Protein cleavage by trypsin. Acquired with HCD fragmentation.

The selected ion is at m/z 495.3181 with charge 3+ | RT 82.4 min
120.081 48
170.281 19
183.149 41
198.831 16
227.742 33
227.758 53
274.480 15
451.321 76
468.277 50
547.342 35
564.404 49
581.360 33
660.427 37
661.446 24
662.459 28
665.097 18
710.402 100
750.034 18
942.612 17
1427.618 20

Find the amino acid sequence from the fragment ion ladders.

Precursor (3+) at m/z 495.3181: neutral mass 1482.932 Da.

Beginning at water plus a proton (19.018), read the y ions from the C-terminus:
y1 451.321: +432.303 = K(+304.21)
y2 564.404: +113.083 = L/I
y3 661.446: +97.042 = P
Whole peptide (MH+) minus the last y ion: 822.49 = an unassigned stretch

b series, reading in from the N-terminus, initial value a proton (1.007):
b1 468.277: +467.270 = Y with the terminal +304.21
b2 581.360: +113.083 = L/I
b3 710.402: +129.042 = E

Joining the ladders at b 710.402 and y 661.446: 113.10 = L/I

The peptide comes out as (+304.21)-YLEIPLK(+304.21), calculated mass 1482.931 Da. The masses do not tell L from I, so that choice is not read from the ladders.

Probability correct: 0.99
Fragment assignments:
451.321  y1
468.277  b1
564.404  y2
581.360  b2
661.446  y3
710.402  b3